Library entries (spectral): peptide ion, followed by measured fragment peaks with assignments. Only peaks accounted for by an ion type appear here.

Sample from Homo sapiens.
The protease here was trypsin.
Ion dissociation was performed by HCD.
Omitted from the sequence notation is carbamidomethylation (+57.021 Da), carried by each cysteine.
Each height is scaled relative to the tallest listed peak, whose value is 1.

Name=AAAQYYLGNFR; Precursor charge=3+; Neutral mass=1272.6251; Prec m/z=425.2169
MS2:
* 115.0874, 0.090 "a2+"
* 120.0815, 0.041 "immonium F"
* 136.0763, 0.809 "immonium Y"
* 143.0822, 0.103 "b2+"
* 158.0929, 0.041 "y1-NH3+"
* 172.0719, 0.032 "internal GN"
* 175.1197, 0.099 "y1+"
* 200.1037, 0.158 "internal AQ"
* 214.1194, 0.065 "b3+"
* 264.1359, 0.021 "internal QY-CO"
* 271.1411, 0.063 "internal AAQ"
* 285.1566, 0.023 "internal LGN"
* 292.1303, 0.024 "internal QY"
* 299.1394, 0.053 "internal YY-CO"
* 305.1622, 0.073 "y2-NH3+"
* 319.1418, 0.017 "internal GNF"
* 322.1888, 0.074 "y2+"
* 327.1358, 0.038 "internal YY"
* 342.1786, 0.100 "b4+"
* 363.1671, 0.060 "internal AQY"
* 432.2271, 0.022 "internal LGNF"
* 434.2049, 0.039 "internal AAQY"
* 436.2318, 0.082 "y3+"
* 476.2274, 0.056 "y4-NH3+"
* 477.2462, 0.067 "a5+"
* 487.2307, 0.018 "b5-H2O+"
* 488.2155, 0.039 "b5-NH3+"
* 493.2537, 1.000 "y4+"
* 505.2426, 0.146 "b5+"
* 589.3096, 0.033 "y5-NH3+"
* 606.3383, 0.580 "y5+"
* 640.3110, 0.017 "a6+"
* 668.3044, 0.035 "b6+"
* 769.4020, 0.107 "y6+"
* 932.4647, 0.090 "y7+"
Confidence: secure

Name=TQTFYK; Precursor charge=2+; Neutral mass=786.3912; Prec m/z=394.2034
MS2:
* 120.0818, 0.069 "immonium F"
* 129.1027, 0.361 "y1-H2O+"
* 130.0864, 0.250 "y1-NH3+"
* 136.0762, 0.280 "immonium Y"
* 147.1130, 0.371 "y1+"
* 212.1032, 0.066 "b2-H2O+"
* 221.1291, 0.063 "internal TF-CO"
* 230.1142, 0.404 "b2+"
* 249.1244, 0.244 "internal TF"
* 292.1662, 0.061 "y2-H2O+"
* 310.1763, 0.719 "y2+"
* 331.1609, 0.054 "b3+"
* 334.6736, 0.087 "y5-H2O++"
* 385.1988, 0.108 "prec-H2O++"
* 457.2449, 0.225 "y3+"
* 540.2853, 0.075 "y4-H2O+"
* 558.2939, 1.000 "y4+"
* 669.3287, 0.457 "y5-NH3+"
* 686.3481, 0.099 "y5+"
Confidence: secure